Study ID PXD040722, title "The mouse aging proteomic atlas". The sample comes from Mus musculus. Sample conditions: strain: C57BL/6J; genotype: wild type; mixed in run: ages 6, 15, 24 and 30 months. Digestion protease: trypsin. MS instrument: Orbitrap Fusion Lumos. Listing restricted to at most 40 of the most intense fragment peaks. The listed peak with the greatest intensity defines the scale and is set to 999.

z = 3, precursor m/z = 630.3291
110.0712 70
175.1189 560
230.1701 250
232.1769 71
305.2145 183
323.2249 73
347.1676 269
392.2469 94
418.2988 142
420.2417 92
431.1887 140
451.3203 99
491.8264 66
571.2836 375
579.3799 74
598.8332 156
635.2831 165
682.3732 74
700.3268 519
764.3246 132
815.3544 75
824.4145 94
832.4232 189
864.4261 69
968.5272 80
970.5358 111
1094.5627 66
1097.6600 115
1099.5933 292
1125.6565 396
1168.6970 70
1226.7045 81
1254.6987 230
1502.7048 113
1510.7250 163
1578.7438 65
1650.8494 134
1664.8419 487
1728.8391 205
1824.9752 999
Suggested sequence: [TMTpro]-SWK[TMTpro]DEPTM[Oxidation]DR
ID confidence: 0.90
Modifications: a TMTpro tag on the N-terminus, a TMTpro tag on K3 and oxidation on M8 | Elemental formula: C69[13C]14H131N17[15N]4O26S | Bond coverage: 4 of 9 | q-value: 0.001 | From protein: Rab-3A-interacting protein (Rab3ip, Q68EF0) | Neutral mass: 1887.965 Da | Order not fixed by the main ion series: W2-D4, P6-D9
Annotation: 175.1189 y_1; 635.2831 y_5; 764.3246 y_6; 392.2469 b_1; 1125.6565 b_4; 1254.6987 b_5; 571.2836 y_5-CH4SO; 700.3268 y_6-CH4SO; 815.3544 y_7-CH4SO; 1097.6600 a_4; 1226.7045 a_5; 305.2145 intact tag